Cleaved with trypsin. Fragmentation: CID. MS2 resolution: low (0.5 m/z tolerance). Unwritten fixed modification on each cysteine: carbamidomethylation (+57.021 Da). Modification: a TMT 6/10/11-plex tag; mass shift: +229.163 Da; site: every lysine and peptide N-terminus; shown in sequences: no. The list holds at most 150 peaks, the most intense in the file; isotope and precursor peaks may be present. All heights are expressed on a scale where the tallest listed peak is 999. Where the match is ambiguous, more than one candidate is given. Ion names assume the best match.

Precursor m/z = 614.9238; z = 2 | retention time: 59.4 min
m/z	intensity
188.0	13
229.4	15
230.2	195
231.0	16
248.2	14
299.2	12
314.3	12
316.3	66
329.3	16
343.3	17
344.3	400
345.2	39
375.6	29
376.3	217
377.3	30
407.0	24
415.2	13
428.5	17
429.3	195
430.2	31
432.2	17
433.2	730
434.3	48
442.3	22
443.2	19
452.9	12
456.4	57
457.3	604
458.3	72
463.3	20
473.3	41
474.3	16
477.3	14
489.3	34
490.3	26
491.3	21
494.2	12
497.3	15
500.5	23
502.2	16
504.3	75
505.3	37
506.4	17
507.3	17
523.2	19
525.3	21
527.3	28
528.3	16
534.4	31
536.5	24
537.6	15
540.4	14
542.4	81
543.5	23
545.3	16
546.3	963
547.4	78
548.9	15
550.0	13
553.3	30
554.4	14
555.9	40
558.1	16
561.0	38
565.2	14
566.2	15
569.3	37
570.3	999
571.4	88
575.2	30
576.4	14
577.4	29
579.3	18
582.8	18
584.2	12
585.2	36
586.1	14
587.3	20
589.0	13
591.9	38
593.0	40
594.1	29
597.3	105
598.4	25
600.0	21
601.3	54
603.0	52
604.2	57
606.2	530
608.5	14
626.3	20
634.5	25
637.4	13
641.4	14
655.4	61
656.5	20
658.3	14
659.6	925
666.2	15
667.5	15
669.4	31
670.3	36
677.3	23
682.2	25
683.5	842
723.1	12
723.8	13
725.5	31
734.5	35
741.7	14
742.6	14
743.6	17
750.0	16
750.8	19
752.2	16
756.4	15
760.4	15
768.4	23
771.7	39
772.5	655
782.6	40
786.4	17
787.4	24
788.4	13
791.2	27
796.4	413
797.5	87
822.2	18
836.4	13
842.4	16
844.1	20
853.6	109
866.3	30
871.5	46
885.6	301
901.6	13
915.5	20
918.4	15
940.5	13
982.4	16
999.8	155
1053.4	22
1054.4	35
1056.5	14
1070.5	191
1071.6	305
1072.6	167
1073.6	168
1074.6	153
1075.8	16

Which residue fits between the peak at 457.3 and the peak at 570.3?
A difference of 113.0 is observed; it matches leucine or isoleucine (L/I), residue mass 113.1.

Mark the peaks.
- 570.3: b3
- 546.3: y3
- 659.6: y4
- 683.5: b4
- 433.2: y2
- 772.5: y5
- 457.3: b2
- 606.2: prec-H2O^2+
- 344.3: b1
- 885.6: y6
- 376.3: y1
- 429.3: a2
- 853.6: b6
- 571.4: b3 iso1
- 542.4: a3
- 547.4: y3 iso1
- 458.3: b2 iso1
- 434.3: y2 iso1
- 377.3: y1 iso1
- 553.3: b3-NH3
- 554.4: b3-NH3 iso1

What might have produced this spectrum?
1) NLLILGK, probability 0.90
2) NLLLLGK, probability 0.05
I/L variants: identical fragment masses.

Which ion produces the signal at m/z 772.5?
Peak at m/z 772.5, assigned y5: the last 5 residues (LILGK), charge 1+.

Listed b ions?
b1, b2, b3, b4 and b6.